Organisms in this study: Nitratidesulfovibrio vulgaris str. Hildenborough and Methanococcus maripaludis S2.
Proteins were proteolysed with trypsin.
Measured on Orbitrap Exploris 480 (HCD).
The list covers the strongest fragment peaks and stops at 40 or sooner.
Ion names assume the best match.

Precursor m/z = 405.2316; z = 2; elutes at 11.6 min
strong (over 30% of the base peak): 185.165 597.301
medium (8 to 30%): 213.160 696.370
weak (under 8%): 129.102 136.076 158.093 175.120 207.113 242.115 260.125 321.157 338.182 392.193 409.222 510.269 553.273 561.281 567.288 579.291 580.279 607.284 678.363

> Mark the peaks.
136.076 → imm(Y)
158.093 → y1-NH3
175.120 → y1
185.165 → a2
213.160 → b2
242.115 → int STA-H2O
260.125 → int STA
321.157 → y2-NH3
338.182 → y2
392.193 → y3-NH3
409.222 → y3
510.269 → y4
579.291 → y5-H2O
580.279 → y5-NH3
597.301 → y5
678.363 → y6-H2O
696.370 → y6

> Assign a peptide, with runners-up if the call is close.
LVSTAYR
Posterior probability: 99%

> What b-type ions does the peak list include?
b2.

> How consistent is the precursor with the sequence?
By calculation the m/z is 405.2294, which means an error of +5.4 ppm.

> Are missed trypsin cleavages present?
There are none.

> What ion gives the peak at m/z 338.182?
m/z 338.182 is due to y2, that is, the last 2 residues (YR), charge 1+.